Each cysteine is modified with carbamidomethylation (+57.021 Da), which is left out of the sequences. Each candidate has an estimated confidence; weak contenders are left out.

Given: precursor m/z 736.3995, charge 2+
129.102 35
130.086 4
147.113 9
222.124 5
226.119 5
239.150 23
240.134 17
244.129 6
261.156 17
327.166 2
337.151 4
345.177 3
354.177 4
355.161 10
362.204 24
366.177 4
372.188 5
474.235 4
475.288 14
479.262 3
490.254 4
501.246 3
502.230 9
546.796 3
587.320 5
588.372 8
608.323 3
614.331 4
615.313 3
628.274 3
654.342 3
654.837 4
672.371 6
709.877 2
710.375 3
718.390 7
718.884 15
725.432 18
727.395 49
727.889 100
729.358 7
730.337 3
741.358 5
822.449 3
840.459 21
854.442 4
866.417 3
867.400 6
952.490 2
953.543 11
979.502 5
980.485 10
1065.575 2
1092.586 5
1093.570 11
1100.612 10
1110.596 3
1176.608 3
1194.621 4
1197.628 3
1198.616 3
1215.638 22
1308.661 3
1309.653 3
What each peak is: 147.113 (y1 +K), 261.156 (y2 +N), 362.204 (y3 +T), 475.288 (y4 +L), 588.372 (y5 +L), 725.432 (y6 +H), 840.459 (y7 +D), 953.543 (y8 +I), 1100.612 (y9 +F), 1215.638 (y10 +D), 608.323 (y10^2), 672.371 (y11^2 +K), 372.188 (b3 +QKD), 1110.596 (b9), 129.102 (y1-18), 130.086 (y1-17), 244.129 (y2-17), 345.177 (y3-17), 822.449 (y7-18), 1197.628 (y10-18), 1198.616 (y10-17), 239.150 (b2-18), 240.134 (b2-17), 354.177 (b3-18), 355.161 (b3-17), 501.246 (b4-18), 502.230 (b4-17), 614.331 (b5-18), 615.313 (b5-17), 729.358 (b6-18), 730.337 (b6-17), 866.417 (b7-18), 867.400 (b7-17), 979.502 (b8-18), 980.485 (b8-17), 490.254 (b8-18^2), 1092.586 (b9-18), 1093.570 (b9-17), 546.796 (b9-18^2), 1194.621 (b10-17), 1308.661 (b11-17), 654.342 (b11-18^2), 654.837 (b11-17^2), 727.395 (precursor-18^2), 727.889 (precursor-17^2), 366.177 (int. IDH), 479.262 (int. IDHL)
Shortlist:
1) QKDFIDHLLTNK [0.99]
Mods: none
Bond coverage: 11 of 11
Protein: Fumarate reductase flavoprotein subunit (frdA, A0AA86AJI6)
Measured neutral mass: 1470.784 Da

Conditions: The study covers Sulfurospirillum multivorans and Sulfurospirillum cavolei NBRC 109482. The sample: material: cells; extract: crude extract, short SDS gel cleanup. Proteins were proteolysed with trypsin. Fragmentation by HCD; spectra measured on Orbitrap Fusion.